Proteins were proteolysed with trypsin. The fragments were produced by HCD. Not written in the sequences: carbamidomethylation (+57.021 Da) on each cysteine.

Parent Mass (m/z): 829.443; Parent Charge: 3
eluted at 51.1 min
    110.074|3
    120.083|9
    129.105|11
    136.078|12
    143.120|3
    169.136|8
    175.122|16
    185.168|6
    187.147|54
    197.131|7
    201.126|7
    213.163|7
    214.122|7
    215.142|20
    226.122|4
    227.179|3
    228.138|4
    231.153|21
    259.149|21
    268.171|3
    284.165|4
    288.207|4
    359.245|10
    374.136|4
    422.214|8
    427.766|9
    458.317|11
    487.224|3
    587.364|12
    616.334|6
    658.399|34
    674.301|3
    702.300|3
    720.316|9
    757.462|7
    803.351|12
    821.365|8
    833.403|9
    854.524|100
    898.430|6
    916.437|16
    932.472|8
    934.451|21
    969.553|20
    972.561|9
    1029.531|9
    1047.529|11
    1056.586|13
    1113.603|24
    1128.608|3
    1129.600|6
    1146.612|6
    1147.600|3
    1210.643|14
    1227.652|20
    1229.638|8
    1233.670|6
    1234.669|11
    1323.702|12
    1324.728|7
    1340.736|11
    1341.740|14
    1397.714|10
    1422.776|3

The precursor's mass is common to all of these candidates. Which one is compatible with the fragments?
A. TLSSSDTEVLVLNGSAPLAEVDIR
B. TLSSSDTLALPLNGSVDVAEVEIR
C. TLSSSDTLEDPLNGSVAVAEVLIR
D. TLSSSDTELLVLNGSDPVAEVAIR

(D)

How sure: very strong, 98%
Interpreted peaks: y1 at 175.122, LV-CO internal at 185.168, a2 at 187.147, b2-H2O at 197.131, LS internal at 201.126, LV internal at 213.163, b2 at 215.142, LL internal at 227.179, LN internal at 228.138, PVA internal at 268.171, b3-H2O at 284.165, y2 at 288.207, y3 at 359.245, NGSD internal at 374.136, y8^2 at 427.766, y4 at 458.317, y5 at 587.364, y6 at 658.399, y7 at 757.462, b8-H2O at 803.351, b8 at 821.365, y8 at 854.524, b9-H2O at 916.437, b9 at 934.451, y9 at 969.553, b10-H2O at 1029.531, b10 at 1047.529, y10 at 1056.586, y11 at 1113.603, b11-H2O at 1128.608, b11 at 1146.612, y12 at 1227.652, y13-NH3 at 1323.702, y13 at 1340.736, y13 M+1 at 1341.740, y14-NH3 at 1422.776